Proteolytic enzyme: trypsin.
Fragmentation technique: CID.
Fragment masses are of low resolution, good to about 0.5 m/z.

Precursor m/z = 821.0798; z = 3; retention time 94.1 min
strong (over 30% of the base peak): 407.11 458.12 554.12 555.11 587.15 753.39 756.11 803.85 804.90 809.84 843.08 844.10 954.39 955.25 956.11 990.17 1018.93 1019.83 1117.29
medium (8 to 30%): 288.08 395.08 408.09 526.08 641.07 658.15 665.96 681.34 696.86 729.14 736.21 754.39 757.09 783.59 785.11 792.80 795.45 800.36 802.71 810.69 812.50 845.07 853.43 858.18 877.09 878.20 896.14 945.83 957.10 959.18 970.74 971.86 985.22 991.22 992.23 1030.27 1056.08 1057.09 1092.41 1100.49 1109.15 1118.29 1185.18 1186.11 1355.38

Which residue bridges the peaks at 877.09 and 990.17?
The interval measures 113.08 and matches leucine or isoleucine (L/I), residue mass 113.08.

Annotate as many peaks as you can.
y3 (407.11), y4 (554.12), y5 (641.07), y6 (756.11), y7 (843.08), y8 (956.11), y13^2+ (736.21), y14^2+ (792.80), y17^2+ (970.74), y19^2+ (1109.15), b7 (877.09), b8 (990.17), b12^2+ (696.86), b13^2+ (753.39), b14^2+ (809.84), b15^2+ (853.43), b17^2+ (954.39), b18-H2O^2+ (1018.93), y3 isotope (408.09), y4 isotope (555.11), y6 isotope (757.09), b7 isotope (878.20), y8 isotope (957.10), b8 isotope (991.22)

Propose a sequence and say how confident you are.
MLLYQDIITGDELLSDSFPYK (0.99)

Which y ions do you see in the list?
y3, y4, y5, y6, y7, y8, y13, y14, y17 and y19.

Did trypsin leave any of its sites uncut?
Zero missed sites.

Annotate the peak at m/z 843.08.
m/z 843.08 is labelled y7, which refers to the last 7 residues (SDSFPYK), charge 1+.

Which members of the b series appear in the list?
b7, b8, b12, b13, b14, b15 and b17.